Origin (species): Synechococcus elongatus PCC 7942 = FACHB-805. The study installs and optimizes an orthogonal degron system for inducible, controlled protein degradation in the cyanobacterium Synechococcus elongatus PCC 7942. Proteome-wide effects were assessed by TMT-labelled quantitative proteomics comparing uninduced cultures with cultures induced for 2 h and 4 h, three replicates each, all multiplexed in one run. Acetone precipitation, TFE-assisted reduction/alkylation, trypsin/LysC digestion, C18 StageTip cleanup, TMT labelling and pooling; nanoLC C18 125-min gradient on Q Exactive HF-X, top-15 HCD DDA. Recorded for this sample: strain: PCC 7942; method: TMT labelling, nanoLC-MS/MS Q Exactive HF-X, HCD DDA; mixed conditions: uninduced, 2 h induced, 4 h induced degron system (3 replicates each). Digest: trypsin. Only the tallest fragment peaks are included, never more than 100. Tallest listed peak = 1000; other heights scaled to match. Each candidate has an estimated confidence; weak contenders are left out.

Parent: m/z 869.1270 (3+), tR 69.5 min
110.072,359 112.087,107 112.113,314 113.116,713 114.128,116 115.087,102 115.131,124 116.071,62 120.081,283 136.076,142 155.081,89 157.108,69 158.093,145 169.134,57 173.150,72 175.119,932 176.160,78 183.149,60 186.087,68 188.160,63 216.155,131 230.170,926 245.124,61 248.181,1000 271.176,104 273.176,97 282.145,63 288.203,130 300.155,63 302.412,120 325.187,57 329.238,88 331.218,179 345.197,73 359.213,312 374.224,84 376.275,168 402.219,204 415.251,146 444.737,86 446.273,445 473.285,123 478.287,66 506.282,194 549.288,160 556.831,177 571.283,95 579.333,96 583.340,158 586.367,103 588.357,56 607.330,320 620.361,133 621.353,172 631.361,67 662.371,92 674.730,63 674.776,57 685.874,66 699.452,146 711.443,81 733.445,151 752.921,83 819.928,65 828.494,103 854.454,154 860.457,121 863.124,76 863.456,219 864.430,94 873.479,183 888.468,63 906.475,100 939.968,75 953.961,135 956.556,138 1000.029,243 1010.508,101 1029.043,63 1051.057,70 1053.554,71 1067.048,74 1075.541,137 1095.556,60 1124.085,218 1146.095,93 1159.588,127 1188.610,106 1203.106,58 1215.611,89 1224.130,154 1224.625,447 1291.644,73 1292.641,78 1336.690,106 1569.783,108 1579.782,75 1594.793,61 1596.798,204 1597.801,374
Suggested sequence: (+229.16)-EFTPTTLSEEERQELLGQLR, probability 0.99
Formula: C110[13C]4H186N29[15N]O39
Calculated monoisotopic mass: 2604.3598 Da
Precursor mass error: -0.2 ppm
Bonds covered: 15 of 19
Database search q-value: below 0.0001
Stretches of unproven order: P4-T6, L7-E9
Peak labels: 175.119 is y1 | 288.203 is y2 | 473.285 is y4 | 586.367 is y5 | 699.452 is y6 | 828.494 is y7 | 956.556 is y8 | 556.831 is y9²⁺ | 621.353 is y10²⁺ | 685.874 is y11²⁺ | 1000.029 is y17²⁺ | 1124.085 is y19²⁺ | 359.213 is b1 | 506.282 is b2 | 607.330 is b3 | 906.475 is b6 | 953.961 is b14²⁺ | 1010.508 is b15²⁺ | 1067.048 is b16²⁺ | 1095.556 is b17²⁺ | 1159.588 is b18²⁺ | 157.108 is y1-H2O | 158.093 is y1-NH3 | 271.176 is y2-NH3 | 1569.783 is y13-NH3 | 888.468 is b6-H2O | 331.218 is a1 | 478.287 is a2 | 579.333 is a3 | 863.124 is precursor-H2O³⁺ | 863.456 is precursor-NH3³⁺ | 282.145 is internal TPT-H2O | 300.155 is internal TPT | 112.087 is immonium R-NH3 | 120.081 is immonium F | 230.170 is intact tag